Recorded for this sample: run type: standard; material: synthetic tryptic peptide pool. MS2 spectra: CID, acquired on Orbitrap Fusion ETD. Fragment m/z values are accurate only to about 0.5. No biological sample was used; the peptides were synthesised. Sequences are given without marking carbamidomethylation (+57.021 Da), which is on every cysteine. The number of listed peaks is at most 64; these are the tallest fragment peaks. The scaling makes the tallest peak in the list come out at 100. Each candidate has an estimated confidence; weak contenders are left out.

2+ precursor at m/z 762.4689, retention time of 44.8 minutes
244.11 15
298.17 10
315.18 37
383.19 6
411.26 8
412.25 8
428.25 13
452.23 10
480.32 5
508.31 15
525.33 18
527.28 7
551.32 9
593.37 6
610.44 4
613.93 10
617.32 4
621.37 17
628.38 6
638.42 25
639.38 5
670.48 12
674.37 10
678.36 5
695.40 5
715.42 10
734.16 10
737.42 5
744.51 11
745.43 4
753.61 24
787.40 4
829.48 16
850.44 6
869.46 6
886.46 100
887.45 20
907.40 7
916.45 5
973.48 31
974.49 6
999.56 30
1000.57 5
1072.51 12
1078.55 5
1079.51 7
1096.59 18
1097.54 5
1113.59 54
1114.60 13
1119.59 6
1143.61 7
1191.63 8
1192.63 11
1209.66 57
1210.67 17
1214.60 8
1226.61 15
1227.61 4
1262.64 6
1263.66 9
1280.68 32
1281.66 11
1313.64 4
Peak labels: 244.11 -> y2 +PK; 315.18 -> y3 +A; 428.25 -> y4 +I; 527.28 -> y5 +V; 628.38 -> y6 +T; 715.42 -> y7 +S; 829.48 -> y8 +N; 886.46 -> y9 +G; 999.56 -> y10 +L; 1113.59 -> y11 +N; 1226.61 -> y12 +I; 613.93 -> y12 2+; 670.48 -> y13 2+ +I; 298.17 -> b3 +LAI; 411.26 -> b4 +I; 525.33 -> b5 +N; 638.42 -> b6 +L; 695.40 -> b7 +G; 1096.59 -> b11; 1209.66 -> b12 +I; 1280.68 -> b13 +A; 869.46 -> y9-NH3; 508.31 -> b5-NH3; 621.37 -> b6-NH3; 678.36 -> b7-NH3; 1078.55 -> b11-H2O; 1079.51 -> b11-NH3; 1191.63 -> b12-H2O; 1192.63 -> b12-NH3; 1262.64 -> b13-H2O; 1263.66 -> b13-NH3; 383.19 -> a4; 753.61 -> p-H2O 2+; 639.38 -> b6 13C; 887.45 -> y9 13C; 1000.57 -> y10 13C; 1097.54 -> b11 13C; 1114.60 -> y11 13C; 1210.67 -> b12 13C; 1227.61 -> y12 13C; 1281.66 -> b13 13C
Sequence: LAIINLGNSTVIAPK (0.45); alternatively LALINLGNSTVIAPK (0.45)
Observed mass: 1522.923 Da